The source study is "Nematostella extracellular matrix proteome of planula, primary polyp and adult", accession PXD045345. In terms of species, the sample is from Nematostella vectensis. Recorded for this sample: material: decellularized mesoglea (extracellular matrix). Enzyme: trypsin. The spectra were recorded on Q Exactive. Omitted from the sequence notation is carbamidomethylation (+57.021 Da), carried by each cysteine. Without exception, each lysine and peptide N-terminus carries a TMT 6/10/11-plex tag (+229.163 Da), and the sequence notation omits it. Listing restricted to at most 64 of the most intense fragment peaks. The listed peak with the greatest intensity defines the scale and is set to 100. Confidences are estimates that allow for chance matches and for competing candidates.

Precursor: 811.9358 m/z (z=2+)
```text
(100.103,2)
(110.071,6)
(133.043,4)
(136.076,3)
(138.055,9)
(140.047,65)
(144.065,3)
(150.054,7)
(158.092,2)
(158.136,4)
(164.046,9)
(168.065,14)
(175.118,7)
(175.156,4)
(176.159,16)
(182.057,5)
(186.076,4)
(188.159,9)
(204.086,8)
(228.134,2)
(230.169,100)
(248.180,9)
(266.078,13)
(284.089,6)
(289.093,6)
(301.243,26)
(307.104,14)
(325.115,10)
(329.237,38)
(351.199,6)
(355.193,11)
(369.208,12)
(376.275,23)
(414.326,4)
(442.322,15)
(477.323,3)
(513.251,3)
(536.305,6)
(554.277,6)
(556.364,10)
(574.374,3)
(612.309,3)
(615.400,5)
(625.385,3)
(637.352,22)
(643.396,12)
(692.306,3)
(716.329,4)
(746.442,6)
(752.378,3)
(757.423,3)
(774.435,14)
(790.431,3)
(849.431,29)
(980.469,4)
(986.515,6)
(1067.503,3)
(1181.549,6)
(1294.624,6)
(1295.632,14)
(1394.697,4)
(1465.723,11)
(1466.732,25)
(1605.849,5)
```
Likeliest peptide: VINSMPDTCK
Reliability: 0.99
Modifications: only the fixed ones
Chemical formula: C63[13C]8H121N15[15N]2O21S2
Protein: Laminin subunit gamma-1 (NEMVEDRAFT_v1g119462, A7SIF3)
Position in protein: 1567-1576
Protein's organism: Nematostella vectensis
Precursor neutral mass: 1621.857 Da
Stretches of unproven order: none
Peak labels:
```text
(100.103,2) ?
(110.071,6) ?
(133.043,4) immonium C(cam)
(136.076,3) ?
(138.055,9) ?
(140.047,65) ?
(144.065,3) ?
(150.054,7) ?
(158.092,2) ?
(158.136,4) ?
(164.046,9) ?
(168.065,14) ?
(175.118,7) ?
(175.156,4) ?
(176.159,16) ?
(182.057,5) ?
(186.076,4) ?
(188.159,9) ?
(204.086,8) ?
(228.134,2) ?
(230.169,100) intact tag
(248.180,9) ?
(266.078,13) ?
(284.089,6) ?
(289.093,6) ?
(301.243,26) a1
(307.104,14) ?
(325.115,10) ?
(329.237,38) b1
(351.199,6) ?
(355.193,11) ?
(369.208,12) ?
(376.275,23) y1
(414.326,4) a2
(442.322,15) b2
(477.323,3) ?
(513.251,3) ?
(536.305,6) y2
(554.277,6) ?
(556.364,10) b3
(574.374,3) ?
(612.309,3) ?
(615.400,5) a4
(625.385,3) b4-H2O
(637.352,22) y3
(643.396,12) b4
(692.306,3) ?
(716.329,4) ?
(746.442,6) a5
(752.378,3) y4
(757.423,3) ?
(774.435,14) b5
(790.431,3) ?
(849.431,29) y5
(980.469,4) y6
(986.515,6) b7
(1067.503,3) y7
(1181.549,6) y8
(1294.624,6) y9
(1295.632,14) ?
(1394.697,4) ?
(1465.723,11) ?
(1466.732,25) ?
(1605.849,5) ?
```